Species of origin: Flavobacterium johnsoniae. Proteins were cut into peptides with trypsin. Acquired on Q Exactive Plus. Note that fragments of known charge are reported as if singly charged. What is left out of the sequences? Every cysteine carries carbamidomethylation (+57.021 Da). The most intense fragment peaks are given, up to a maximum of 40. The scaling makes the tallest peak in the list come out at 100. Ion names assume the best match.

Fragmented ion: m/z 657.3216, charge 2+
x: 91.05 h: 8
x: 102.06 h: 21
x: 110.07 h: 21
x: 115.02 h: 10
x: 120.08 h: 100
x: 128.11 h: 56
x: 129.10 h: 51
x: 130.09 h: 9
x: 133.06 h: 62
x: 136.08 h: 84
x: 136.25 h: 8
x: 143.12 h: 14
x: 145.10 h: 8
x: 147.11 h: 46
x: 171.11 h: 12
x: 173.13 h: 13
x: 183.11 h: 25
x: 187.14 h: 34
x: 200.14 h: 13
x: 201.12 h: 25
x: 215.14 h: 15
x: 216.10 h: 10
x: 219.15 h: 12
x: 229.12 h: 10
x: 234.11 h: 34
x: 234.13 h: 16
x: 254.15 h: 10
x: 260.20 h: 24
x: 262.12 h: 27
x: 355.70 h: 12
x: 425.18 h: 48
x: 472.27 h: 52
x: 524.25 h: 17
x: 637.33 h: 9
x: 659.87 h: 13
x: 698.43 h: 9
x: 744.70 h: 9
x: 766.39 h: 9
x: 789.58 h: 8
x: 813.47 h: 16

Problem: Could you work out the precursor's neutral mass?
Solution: 1312.629 Da, found by subtracting 1.00728 from the m/z and multiplying the difference by 2.

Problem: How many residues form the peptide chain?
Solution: Number of residues: 11.

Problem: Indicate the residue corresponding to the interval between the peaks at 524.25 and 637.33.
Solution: The gap comes to 113.08. The residue that fits is leucine or isoleucine (L/I), residue mass 113.08.

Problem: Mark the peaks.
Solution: [(102.06, "E immonium"), (120.08, "F immonium"), (133.06, "y1"), (136.08, "Y immonium"), (187.14, "internal IT-CO"), (215.14, "internal IT"), (216.10, "y2-H2O"), (234.11, "y2"), (234.13, "a2"), (262.12, "b2"), (425.18, "b3"), (524.25, "b4"), (637.33, "b5"), (766.39, "b6")]

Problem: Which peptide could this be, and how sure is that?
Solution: NFYVIESNITN (near certain)

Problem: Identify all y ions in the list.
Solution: y1 and y2.